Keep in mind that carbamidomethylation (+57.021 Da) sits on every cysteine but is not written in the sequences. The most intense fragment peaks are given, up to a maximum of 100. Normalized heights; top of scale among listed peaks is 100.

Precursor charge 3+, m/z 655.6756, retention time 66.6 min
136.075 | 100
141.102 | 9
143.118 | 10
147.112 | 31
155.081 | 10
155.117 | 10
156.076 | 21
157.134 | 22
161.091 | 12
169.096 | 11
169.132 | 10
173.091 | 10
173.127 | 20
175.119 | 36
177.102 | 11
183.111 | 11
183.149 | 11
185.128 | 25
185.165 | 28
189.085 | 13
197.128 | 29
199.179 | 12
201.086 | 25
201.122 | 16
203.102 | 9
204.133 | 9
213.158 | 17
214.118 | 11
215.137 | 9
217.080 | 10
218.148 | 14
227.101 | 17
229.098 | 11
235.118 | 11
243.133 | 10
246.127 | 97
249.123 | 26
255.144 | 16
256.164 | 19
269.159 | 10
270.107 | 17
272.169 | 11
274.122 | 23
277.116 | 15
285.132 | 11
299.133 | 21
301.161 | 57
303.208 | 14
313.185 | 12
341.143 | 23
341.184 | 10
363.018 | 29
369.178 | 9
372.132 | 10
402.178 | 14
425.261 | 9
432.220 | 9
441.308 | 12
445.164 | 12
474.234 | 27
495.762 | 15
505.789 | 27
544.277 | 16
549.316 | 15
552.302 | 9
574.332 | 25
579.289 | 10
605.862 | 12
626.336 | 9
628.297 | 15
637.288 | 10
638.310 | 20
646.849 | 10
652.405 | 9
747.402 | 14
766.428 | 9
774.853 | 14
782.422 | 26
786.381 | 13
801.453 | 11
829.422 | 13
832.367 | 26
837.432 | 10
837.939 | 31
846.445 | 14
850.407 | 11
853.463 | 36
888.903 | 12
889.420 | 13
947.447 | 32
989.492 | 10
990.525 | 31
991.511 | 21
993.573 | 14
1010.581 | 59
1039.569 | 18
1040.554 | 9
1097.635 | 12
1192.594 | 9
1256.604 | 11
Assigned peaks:
| m/z | ion |
|---|---|
| 175.12 | y1 +R |
| 425.26 | y3 +IH |
| 766.43 | y6 +NQV |
| 853.46 | y7 +S |
| 990.53 | y8 +H |
| 495.76 | y8^2 |
| 552.30 | y9^2 +L |
| 782.42 | y13^2 |
| 846.45 | y14^2 +Q |
| 274.12 | b2 +CL |
| 402.18 | b3 +Q |
| 837.43 | y14-H2O^2 |
| 837.94 | y14-NH3^2 |
| 246.13 | a2 |
Top candidate: CLQALEFLHSNQVIHR
Probability correct: 99%
Modified residues: only the fixed ones | Chemical formula: C86H137N27O24S | Bond coverage: 8 of 15 | Protein match: Serine/threonine-protein kinase PAK 1 (PAK1, Q13153) | Organism: Homo sapiens | Termini: one end was not made by the enzyme

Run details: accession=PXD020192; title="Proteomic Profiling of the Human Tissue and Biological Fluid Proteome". Material from Homo sapiens was analysed. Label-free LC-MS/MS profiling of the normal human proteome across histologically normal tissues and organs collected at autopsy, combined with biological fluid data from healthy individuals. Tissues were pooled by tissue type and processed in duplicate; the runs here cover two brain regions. The sample: material: frontal cortex; clinical group: normal. Protein digestion was performed with trypsin. Spectra were acquired by HCD fragmentation; the instrument was Q Exactive HF.